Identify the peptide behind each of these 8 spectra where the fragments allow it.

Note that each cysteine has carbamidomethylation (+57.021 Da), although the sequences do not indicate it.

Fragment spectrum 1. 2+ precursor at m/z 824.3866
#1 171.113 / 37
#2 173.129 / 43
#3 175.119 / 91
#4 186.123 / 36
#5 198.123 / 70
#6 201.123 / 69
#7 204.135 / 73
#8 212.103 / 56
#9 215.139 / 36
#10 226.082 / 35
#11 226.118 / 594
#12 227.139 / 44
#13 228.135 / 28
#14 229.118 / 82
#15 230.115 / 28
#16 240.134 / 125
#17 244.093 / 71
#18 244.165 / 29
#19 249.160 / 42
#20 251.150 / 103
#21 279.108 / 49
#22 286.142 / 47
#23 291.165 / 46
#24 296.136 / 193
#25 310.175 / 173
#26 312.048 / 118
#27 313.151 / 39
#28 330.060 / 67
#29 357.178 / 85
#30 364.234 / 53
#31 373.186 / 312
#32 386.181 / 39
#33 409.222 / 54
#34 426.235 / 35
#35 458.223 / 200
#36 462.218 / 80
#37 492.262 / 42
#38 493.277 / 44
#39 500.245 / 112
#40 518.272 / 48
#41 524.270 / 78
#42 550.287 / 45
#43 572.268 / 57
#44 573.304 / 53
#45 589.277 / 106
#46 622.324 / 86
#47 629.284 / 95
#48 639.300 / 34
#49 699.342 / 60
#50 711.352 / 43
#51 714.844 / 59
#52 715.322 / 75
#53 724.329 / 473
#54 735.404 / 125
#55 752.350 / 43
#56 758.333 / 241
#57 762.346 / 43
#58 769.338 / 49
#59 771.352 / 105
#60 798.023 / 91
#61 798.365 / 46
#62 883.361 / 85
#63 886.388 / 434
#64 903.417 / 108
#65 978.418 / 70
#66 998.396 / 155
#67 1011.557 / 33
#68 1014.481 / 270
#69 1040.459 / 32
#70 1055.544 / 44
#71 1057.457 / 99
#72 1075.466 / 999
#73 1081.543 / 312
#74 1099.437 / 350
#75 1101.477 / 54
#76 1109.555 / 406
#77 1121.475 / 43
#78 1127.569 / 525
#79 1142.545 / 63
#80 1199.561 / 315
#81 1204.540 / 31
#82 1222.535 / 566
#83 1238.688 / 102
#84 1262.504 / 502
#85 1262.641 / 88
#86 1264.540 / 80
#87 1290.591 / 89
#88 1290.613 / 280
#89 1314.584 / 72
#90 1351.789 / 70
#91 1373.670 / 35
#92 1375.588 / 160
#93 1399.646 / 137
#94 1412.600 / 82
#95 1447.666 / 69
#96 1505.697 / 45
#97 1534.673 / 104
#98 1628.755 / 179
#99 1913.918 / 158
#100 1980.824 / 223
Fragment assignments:
518.272  y4
762.346  y6
978.418  y8
1075.466  y9
1222.535  y10
1447.666  y12
724.329  y12++
1534.673  y13
201.123  b2
426.235  b4
573.304  b5
1057.457  y9-H2O
1204.540  y10-H2O
715.322  y12-H2O++
173.129  a2
313.151  SPQ internal
373.186  PQF internal
First choice: LSPQFPSEEDSFHK
ID confidence: 99%

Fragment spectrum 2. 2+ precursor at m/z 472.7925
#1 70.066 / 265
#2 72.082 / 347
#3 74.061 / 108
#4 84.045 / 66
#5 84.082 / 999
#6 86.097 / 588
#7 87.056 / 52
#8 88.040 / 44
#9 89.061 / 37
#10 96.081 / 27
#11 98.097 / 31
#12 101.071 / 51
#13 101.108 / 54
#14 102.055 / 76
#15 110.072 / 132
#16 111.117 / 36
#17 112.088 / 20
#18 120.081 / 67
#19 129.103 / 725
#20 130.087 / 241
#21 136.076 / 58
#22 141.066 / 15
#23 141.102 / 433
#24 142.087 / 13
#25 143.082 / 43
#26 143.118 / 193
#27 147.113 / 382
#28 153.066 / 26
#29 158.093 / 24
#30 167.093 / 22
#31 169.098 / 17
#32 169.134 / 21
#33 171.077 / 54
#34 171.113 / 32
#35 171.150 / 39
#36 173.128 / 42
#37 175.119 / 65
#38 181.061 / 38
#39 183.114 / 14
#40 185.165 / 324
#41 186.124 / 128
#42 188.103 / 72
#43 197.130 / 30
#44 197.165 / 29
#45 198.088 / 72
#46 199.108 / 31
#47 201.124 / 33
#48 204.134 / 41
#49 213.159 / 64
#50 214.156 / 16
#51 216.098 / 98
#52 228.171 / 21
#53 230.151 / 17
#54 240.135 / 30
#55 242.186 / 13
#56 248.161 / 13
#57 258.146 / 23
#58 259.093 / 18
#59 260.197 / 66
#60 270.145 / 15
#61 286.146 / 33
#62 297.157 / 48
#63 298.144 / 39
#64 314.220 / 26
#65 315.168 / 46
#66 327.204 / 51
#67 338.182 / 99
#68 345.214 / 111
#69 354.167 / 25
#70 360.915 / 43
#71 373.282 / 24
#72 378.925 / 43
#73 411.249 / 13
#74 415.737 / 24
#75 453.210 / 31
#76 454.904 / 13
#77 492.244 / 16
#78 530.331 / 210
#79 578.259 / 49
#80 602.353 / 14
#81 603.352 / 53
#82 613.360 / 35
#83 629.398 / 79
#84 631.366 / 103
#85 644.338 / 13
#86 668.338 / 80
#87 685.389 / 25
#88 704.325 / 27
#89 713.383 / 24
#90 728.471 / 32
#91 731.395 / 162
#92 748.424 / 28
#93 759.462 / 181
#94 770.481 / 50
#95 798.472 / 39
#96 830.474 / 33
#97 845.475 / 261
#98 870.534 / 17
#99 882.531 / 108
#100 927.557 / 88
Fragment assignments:
147.113  y1
260.197  y2
373.282  y3
242.186  b2
685.389  b6
798.472  b7
129.103  y1-H2O
130.087  y1-NH3
101.108  a1
770.481  a7
84.045  E-H2O immonium
84.082  K-NH3 immonium
86.097  L/I immonium
87.056  N immonium
102.055  E immonium
First choice: KLSNELLK
ID confidence: 85%

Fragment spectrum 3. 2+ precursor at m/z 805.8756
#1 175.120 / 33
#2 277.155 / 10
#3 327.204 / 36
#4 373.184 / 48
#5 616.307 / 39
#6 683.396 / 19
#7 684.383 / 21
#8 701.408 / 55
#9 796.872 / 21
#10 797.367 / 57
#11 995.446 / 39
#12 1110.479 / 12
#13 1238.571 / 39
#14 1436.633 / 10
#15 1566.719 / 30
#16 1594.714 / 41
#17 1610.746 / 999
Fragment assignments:
175.120  y1
995.446  y8
1110.479  y9
1238.571  y10
373.184  b3
616.307  b5
1436.633  b12
796.872  prec-H2O++
797.367  prec-NH3++
1610.746  prec
First choice: RTDKDTEITCSER
ID confidence: 90%

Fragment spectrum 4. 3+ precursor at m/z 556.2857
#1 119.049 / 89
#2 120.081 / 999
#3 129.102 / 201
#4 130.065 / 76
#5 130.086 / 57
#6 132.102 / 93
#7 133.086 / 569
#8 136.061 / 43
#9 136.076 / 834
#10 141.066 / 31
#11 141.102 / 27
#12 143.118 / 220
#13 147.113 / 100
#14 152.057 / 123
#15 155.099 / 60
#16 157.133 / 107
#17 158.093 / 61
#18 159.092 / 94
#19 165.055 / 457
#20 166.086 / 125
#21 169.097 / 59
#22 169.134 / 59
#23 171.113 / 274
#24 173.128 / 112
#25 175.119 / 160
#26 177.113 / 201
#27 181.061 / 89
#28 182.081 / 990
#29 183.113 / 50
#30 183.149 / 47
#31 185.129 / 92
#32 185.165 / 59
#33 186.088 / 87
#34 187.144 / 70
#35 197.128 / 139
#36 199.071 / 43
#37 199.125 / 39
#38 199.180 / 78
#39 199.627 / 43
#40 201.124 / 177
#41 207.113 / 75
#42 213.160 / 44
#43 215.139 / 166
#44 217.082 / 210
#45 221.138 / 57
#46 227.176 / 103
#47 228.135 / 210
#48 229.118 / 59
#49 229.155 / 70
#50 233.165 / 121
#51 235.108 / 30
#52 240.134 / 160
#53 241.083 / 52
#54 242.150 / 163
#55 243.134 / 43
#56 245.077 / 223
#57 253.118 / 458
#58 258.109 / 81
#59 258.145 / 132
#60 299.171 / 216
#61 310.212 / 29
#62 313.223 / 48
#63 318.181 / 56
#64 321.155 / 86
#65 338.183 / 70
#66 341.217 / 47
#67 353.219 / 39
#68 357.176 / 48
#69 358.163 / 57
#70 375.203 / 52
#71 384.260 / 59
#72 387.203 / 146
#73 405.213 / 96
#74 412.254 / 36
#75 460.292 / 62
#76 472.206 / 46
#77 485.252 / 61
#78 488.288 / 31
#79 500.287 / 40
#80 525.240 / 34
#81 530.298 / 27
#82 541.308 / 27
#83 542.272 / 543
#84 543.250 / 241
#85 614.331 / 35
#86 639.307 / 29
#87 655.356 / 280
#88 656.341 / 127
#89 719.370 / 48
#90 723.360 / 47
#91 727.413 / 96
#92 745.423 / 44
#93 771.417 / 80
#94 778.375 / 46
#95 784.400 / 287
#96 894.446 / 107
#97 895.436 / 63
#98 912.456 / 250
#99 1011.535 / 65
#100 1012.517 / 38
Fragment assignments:
175.119  y1
338.183  y2
485.252  y3
243.134  y3++
542.272  y4
655.356  y5
784.400  y6
912.456  y7
1011.535  y8
245.077  b2
358.163  b3
472.206  b4
543.250  b5
158.093  y1-NH3
321.155  y2-NH3
894.446  y7-H2O
895.436  y7-NH3
525.240  b5-H2O
639.307  b6-NH3
217.082  a2
299.171  INA internal
318.181  LGF internal
341.217  LVQ internal
357.176  EIN internal
412.254  INAL internal
120.081  F immonium
136.076  Y immonium
First choice: DEINALVQELGFYR
ID confidence: 99%

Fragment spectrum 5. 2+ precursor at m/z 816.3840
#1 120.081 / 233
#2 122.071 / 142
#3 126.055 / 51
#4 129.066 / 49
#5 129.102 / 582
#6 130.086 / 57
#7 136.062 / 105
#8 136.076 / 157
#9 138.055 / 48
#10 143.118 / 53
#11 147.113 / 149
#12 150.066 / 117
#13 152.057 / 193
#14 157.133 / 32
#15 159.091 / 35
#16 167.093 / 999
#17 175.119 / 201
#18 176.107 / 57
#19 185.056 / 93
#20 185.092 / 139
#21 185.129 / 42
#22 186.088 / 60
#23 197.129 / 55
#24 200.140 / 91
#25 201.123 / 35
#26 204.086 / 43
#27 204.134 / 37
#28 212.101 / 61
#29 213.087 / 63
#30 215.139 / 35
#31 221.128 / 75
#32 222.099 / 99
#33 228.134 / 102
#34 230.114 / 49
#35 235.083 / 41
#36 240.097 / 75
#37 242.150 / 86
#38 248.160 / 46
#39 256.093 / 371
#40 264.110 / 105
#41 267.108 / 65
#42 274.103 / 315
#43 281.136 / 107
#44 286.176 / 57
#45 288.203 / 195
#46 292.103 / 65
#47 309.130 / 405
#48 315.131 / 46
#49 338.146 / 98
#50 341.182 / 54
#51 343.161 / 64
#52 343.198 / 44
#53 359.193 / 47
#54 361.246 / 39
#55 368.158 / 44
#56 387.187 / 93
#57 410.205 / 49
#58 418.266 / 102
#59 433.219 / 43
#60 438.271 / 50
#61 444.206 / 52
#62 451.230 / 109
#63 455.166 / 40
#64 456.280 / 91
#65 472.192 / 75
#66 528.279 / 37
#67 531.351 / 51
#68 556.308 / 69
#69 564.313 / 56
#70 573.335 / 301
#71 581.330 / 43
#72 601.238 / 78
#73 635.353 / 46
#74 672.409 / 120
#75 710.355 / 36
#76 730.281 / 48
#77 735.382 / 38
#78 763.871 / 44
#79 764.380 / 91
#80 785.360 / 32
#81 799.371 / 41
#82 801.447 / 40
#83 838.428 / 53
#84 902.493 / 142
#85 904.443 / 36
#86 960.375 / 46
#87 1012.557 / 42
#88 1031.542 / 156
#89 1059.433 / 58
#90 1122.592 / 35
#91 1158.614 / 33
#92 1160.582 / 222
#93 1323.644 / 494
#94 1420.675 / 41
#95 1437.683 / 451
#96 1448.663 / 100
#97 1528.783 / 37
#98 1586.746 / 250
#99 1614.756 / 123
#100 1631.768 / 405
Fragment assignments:
175.119  y1
288.203  y2
573.335  y5
902.493  y8
1031.542  y9
1420.675  y12
212.101  b2
601.238  b5
730.281  b6
1059.433  b9
556.308  y5-NH3
1631.768  prec
First choice: NPEEMESLEEVGLR
ID confidence: 50%
Alternative assignments: NPEMEESLEEVGLR [40%]

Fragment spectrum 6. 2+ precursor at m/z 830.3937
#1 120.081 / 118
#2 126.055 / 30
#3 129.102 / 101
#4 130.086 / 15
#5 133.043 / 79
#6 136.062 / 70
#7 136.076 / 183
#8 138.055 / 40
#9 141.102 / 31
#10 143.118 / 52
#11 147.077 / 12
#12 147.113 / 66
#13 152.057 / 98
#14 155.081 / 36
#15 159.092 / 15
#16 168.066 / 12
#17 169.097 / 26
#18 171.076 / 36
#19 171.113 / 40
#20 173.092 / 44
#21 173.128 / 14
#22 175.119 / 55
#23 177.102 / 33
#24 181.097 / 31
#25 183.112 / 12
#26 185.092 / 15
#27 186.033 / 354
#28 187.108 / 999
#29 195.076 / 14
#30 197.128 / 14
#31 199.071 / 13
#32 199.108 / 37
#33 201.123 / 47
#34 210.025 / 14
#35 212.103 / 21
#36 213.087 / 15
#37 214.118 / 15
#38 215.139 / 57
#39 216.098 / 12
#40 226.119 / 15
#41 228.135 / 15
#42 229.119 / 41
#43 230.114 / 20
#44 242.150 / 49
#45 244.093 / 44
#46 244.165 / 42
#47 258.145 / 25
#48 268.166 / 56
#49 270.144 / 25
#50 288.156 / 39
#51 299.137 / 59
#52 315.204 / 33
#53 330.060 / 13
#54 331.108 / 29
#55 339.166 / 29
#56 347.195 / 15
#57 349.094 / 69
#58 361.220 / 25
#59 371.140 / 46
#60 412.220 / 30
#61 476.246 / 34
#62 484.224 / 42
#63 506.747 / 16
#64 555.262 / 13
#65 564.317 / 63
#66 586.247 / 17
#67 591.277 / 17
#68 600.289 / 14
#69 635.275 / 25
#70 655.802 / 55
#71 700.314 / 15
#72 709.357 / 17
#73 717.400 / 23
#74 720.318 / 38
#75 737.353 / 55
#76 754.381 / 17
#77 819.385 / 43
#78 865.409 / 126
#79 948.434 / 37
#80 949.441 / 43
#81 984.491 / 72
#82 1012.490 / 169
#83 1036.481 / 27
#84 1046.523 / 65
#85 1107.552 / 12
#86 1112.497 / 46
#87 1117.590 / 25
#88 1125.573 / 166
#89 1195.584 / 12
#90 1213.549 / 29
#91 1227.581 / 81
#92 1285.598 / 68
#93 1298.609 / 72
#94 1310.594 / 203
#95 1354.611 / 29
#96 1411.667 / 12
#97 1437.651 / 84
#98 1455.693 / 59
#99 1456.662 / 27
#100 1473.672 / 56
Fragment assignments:
187.108  y2
288.156  y3
173.092  b2
600.289  b6
737.353  b7
865.409  b8
1012.490  b9
506.747  b9++
1125.573  b10
1285.598  b11
1473.672  b13
169.097  y2-H2O
270.144  y3-H2O
155.081  b2-H2O
268.166  b3-H2O
720.318  b7-NH3
1107.552  b10-H2O
1354.611  b12-H2O
1455.693  b13-H2O
1456.662  b13-NH3
984.491  a9
120.081  F immonium
133.043  C(cam) immonium
First choice: ATLQEGHQFLCSTPA
ID confidence: 99%

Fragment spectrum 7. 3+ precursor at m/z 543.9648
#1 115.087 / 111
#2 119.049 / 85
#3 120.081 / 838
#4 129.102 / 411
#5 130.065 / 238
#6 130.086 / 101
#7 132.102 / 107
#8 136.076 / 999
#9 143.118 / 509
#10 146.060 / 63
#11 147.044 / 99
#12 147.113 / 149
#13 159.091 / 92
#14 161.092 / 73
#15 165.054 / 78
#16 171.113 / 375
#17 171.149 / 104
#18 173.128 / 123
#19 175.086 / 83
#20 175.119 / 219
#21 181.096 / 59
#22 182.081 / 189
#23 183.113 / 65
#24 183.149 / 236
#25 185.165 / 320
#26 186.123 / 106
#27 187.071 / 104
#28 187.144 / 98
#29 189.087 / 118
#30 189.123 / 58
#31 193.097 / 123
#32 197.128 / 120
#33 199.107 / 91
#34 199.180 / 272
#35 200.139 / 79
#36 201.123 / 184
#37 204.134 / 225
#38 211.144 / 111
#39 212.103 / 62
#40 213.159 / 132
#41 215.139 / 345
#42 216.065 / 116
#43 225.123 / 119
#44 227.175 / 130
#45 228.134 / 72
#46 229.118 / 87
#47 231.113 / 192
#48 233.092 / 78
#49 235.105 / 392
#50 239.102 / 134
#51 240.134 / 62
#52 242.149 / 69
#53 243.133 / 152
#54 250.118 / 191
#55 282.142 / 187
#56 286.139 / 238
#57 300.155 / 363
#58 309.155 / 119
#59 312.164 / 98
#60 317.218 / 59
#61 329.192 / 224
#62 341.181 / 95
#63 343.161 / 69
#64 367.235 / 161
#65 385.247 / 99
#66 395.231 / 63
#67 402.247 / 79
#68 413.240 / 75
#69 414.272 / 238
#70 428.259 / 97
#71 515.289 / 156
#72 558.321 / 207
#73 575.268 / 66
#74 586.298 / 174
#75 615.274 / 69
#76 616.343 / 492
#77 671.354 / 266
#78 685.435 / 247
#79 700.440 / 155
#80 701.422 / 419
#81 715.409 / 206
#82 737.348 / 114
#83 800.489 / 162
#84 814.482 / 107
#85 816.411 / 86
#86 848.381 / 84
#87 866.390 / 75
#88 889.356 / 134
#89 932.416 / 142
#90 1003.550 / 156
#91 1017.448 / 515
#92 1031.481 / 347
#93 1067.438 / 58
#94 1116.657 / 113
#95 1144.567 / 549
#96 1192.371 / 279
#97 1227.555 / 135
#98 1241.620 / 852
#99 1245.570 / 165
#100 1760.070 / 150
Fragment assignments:
175.119  y1
329.192  y3
428.259  y4
515.289  y5
616.343  y6
715.409  y7
814.482  y8
189.087  b2
575.268  b6
816.411  b8
312.164  y3-NH3
300.155  y6-NH3++
161.092  a2
First choice: TSSGLELQVVTSVPGR
ID confidence: 90%

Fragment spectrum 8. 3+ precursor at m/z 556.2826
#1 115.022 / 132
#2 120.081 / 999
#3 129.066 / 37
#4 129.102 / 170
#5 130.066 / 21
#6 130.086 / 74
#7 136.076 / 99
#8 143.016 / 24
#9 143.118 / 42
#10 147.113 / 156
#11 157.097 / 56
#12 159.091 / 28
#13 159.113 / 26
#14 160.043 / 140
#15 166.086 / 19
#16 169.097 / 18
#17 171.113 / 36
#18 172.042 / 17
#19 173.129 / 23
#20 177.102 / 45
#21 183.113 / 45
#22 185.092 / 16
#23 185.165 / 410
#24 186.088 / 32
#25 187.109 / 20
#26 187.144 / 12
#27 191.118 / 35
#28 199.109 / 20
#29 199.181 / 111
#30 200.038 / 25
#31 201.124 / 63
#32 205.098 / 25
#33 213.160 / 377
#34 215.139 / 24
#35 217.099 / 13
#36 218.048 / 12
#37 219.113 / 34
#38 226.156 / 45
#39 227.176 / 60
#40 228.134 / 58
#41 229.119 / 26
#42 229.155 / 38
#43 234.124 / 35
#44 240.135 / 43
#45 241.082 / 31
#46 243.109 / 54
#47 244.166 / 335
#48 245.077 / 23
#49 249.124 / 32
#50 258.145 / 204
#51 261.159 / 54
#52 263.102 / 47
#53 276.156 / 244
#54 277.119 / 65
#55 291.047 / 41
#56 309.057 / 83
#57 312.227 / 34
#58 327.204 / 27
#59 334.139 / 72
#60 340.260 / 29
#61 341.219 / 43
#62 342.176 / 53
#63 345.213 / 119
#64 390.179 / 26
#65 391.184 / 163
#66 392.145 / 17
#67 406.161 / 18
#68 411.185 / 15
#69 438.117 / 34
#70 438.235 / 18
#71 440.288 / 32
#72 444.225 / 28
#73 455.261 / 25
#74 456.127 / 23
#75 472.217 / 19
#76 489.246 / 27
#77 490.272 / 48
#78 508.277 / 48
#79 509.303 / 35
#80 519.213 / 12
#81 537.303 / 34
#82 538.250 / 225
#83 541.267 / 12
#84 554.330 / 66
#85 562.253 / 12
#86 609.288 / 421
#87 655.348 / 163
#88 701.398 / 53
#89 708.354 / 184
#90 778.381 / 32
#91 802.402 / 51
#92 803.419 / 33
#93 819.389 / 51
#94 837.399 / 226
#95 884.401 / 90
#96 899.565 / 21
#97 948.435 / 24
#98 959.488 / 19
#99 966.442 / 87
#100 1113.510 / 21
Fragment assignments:
147.113  y1
276.156  y2
391.184  y3
538.250  y4
609.288  y5
708.354  y6
837.399  y7
966.442  y8
1113.510  y9
213.160  b2
312.227  b3
440.288  b5
554.330  b6
701.398  b7
959.488  b9
129.102  y1-H2O
130.086  y1-NH3
258.145  y2-H2O
819.389  y7-H2O
948.435  y8-H2O
537.303  b6-NH3
185.165  a2
129.066  GA internal
143.118  VA-CO internal
157.097  VG internal
171.113  VA internal
186.088  AN internal
191.118  AF-CO internal
201.124  EV-CO internal
219.113  AF internal
228.134  VGA internal
229.119  EV internal
243.109  GAN internal
245.077  DE internal
249.124  FE-CO internal
263.102  FD internal
277.119  FE internal
334.139  AFD internal
341.219  LVGA internal
342.176  VGAN internal
390.179  GANF internal
392.145  FDE internal
406.161  FEE internal
120.081  F immonium
First choice: VLVGANFEEVAFDEK
ID confidence: 99%

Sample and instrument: The material is from Mus musculus. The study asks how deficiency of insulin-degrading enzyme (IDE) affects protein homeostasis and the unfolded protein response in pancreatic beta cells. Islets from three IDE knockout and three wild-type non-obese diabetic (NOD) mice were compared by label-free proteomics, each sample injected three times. enzyme=trypsin. Data were collected on timsTOF. Multiply charged fragments may be listed at their singly charged m/z, since the data were charge-deconvoluted.